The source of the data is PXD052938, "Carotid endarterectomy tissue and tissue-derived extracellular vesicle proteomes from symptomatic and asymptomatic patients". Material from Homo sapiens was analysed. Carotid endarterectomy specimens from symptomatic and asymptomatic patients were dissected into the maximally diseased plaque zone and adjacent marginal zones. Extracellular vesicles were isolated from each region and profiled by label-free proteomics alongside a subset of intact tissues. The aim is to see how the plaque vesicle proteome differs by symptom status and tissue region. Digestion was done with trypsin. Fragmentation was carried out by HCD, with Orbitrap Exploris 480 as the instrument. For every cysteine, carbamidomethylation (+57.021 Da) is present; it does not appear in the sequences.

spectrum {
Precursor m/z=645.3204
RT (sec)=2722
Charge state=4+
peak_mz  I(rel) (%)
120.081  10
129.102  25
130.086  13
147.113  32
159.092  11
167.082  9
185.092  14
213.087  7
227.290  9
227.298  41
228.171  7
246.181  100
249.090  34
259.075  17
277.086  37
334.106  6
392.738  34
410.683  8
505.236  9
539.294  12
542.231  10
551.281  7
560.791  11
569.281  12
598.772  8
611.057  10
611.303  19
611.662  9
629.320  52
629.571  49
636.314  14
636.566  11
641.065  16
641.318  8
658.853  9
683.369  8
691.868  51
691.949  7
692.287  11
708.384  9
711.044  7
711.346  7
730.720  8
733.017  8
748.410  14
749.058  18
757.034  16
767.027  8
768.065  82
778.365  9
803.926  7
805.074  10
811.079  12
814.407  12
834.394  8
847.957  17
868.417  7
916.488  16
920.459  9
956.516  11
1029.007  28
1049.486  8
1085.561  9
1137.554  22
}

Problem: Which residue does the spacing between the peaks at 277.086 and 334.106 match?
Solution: For a gap of 57.020, the match is glycine (G), with residue mass 57.021.

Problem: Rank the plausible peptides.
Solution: M[Oxidation]EGGGAEVHAQLPSLEGDLRGPDVK
Assignment confidence: firm, 99%

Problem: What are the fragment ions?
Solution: 147.113 = y1, 246.181 = y2, 392.738 = y7^2, 956.516 = y9, 1085.561 = y10, 691.868 = y13^2, 748.410 = y14^2, 847.957 = y16^2, 916.488 = y17^2, 711.044 = y20^3, 749.058 = y22^3, 768.065 = y23^3, 811.079 = y24^3, 277.086 = b2, 334.106 = b3, 542.231 = b11^2, 598.772 = b12^2, 778.365 = b23^3, 129.102 = y1-H2O, 130.086 = y1-NH3, 228.171 = y2-H2O, 803.926 = y15-NH3^2, 213.087 = b2-CH4SO, 259.075 = b2-H2O, 249.090 = a2, 629.320 = p-CH4SO^4, 641.065 = p-NH3^4, 167.082 = internal PS-H2O, 185.092 = internal PS, 629.571 = p-CH4SO^4 isotope, 641.318 = p-NH3^4 isotope

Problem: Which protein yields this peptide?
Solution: Neuroblast differentiation-associated protein AHNAK (AHNAK, Q09666), residues 5248 to 5272.

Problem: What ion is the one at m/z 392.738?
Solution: m/z 392.738 corresponds to y7^2, i.e. the last 7 residues (LRGPDVK), charge 2+.

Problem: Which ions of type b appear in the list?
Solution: b2, b3, b11, b12 and b23.